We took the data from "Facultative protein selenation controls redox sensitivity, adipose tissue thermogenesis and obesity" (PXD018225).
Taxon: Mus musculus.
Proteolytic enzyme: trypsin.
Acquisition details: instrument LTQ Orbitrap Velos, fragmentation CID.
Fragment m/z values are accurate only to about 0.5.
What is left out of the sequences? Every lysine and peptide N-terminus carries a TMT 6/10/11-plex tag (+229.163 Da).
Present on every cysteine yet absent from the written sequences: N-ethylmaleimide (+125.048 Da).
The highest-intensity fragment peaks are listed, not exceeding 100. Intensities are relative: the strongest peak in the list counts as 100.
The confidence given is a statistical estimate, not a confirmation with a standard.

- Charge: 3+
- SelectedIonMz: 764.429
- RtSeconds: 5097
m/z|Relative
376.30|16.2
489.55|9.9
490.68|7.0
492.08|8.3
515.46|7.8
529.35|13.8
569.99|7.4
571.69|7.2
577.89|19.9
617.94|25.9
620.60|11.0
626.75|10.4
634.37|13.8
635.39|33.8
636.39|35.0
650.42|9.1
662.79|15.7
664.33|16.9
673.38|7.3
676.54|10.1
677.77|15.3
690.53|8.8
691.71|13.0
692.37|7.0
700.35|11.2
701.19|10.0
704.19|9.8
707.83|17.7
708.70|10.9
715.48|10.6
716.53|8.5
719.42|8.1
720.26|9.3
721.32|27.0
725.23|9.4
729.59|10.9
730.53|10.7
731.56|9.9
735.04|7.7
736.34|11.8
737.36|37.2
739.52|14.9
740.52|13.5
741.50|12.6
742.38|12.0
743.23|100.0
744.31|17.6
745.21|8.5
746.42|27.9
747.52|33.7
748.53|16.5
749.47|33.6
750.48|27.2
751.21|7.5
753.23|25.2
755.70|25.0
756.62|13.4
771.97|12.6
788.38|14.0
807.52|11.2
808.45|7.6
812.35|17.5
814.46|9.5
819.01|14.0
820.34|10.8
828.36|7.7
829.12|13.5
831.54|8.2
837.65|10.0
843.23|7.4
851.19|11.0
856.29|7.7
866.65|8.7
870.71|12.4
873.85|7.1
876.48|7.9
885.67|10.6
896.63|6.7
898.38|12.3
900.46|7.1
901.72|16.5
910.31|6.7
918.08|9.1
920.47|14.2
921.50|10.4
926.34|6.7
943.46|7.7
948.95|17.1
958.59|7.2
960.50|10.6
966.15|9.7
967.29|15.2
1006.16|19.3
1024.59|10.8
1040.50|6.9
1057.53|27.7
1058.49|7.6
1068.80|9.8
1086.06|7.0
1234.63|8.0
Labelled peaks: y11²⁺ (743.23), y3 (636.39), y4 (749.47), b7 (1057.53), y9²⁺ (617.94), b8²⁺ (577.89), y1 (376.30), b10²⁺ (662.79), b6 (920.47), b5-H2O (788.38), b7²⁺ (529.35), b9²⁺ (634.37), b12²⁺ (771.97), b11²⁺ (736.34), y7 (1024.59), b6 M+1 (921.50), y9 (1234.63), b13²⁺ (828.36), b7 M+1 (1058.49), y14²⁺ (900.46), b4 (692.37), b7-NH3 (1040.50)
Best candidate: FDLSNNHPLGM(+15.99)AIFLK, near certain
Calculated monoisotopic mass: 2290.2550 Da; Explained intensity: 30%; Backbone bonds with an ion: 12 of 15; Organism: Mus musculus; Observed mass: 2290.265 Da; Order not shown by the fragments: F1-D2, L3-S4, F14-L15